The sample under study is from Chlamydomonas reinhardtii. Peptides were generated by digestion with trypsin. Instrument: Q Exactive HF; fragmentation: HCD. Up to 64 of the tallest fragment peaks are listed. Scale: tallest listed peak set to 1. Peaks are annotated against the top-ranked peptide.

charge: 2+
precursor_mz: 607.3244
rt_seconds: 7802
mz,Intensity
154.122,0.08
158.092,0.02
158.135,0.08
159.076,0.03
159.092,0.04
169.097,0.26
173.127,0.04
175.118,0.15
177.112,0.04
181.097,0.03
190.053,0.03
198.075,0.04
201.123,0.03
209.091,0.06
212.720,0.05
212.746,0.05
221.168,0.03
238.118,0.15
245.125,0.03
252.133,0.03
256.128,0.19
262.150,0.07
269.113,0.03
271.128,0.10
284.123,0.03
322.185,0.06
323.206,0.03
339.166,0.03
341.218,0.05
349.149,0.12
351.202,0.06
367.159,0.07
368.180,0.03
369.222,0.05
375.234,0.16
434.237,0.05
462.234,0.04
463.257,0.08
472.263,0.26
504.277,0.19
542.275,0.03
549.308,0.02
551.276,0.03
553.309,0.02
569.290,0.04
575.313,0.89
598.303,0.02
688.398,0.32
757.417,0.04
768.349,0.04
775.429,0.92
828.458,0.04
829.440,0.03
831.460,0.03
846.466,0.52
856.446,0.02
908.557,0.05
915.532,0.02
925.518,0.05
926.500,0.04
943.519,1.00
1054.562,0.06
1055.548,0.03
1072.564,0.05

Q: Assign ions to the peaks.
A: 175.118 is y1 +R; 262.150 is y2 +S; 375.234 is y3 +L; 504.277 is y4 +E; 575.313 is y5 +A; 688.398 is y6 +I; 775.429 is y7 +S; 846.466 is y8 +A; 943.519 is y9 +P; 472.263 is y9^2+; 1072.564 is y10 +E; 271.128 is b2 +[Acetyl]-VE; 368.180 is b3 +P; 158.092 is y1-NH3; 245.125 is y2-NH3; 757.417 is y7-H2O; 828.458 is y8-H2O; 829.440 is y8-NH3; 926.500 is y9-NH3; 463.257 is y9-H2O^2+; 159.076 is int(AS); 169.097 is int(PA); 173.127 is int(SI-CO); 201.123 is int(SI); 238.118 is int(PAS-H2O); 256.128 is int(PAS); 569.290 is int(PASIAE)

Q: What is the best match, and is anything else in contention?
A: [Acetyl]-VEPASIAELSR
Confidence: confident
Runners-up: n/a

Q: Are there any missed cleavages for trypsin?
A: No.

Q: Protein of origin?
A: Arsenite methyltransferase (CHLRE_11g467612v5, A0A2K3D7F7), residues 41 to 51; it is shared, with other genes numbering 1.

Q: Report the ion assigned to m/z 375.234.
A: m/z 375.234 corresponds to y3, i.e. the last 3 residues (LSR), charge 1+.

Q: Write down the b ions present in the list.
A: b2 and b3.